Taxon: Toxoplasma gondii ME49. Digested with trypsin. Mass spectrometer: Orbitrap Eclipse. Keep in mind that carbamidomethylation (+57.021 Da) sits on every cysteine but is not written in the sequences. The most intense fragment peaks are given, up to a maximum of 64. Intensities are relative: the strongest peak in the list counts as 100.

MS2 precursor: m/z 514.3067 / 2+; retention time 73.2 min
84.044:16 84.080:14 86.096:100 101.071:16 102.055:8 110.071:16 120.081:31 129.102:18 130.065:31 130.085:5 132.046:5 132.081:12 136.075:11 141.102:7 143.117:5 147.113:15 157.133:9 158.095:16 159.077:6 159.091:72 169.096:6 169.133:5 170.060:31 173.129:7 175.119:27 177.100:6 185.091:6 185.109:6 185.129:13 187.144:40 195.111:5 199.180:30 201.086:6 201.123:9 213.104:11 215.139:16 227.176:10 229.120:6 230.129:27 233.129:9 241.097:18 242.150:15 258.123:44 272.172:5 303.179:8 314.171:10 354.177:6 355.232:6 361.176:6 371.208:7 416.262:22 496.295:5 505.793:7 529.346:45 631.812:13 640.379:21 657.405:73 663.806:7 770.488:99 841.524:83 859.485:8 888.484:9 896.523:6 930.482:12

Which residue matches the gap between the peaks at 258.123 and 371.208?
It works out to 113.085, which fits leucine or isoleucine (L/I) (residue mass 113.084).

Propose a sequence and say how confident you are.
WALQIIQR (firm)

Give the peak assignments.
{"L/I immonium": 86.096, "y6": 770.488, "y7": 841.524, "y5": 657.405, "W immonium": 159.091, "y4": 529.346, "b2": 258.123, "II-CO internal": 199.180, "a2": 230.129, "y1": 175.119, "y3": 416.262, "y5-NH3": 640.379, "Q immonium": 101.071, "Q-NH3 immonium": 84.044, "LQ internal": 242.150, "AL internal": 185.129, "II internal": 227.176, "AL-CO internal": 157.133, "y2": 303.179, "b3": 371.208, "p-NH3²⁺": 505.793, "LQI internal": 355.232}

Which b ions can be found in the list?
b2 and b3.

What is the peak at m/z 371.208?
m/z 371.208, ion b3, the first 3 residues (WAL), charge 1+.

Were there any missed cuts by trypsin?
No, none.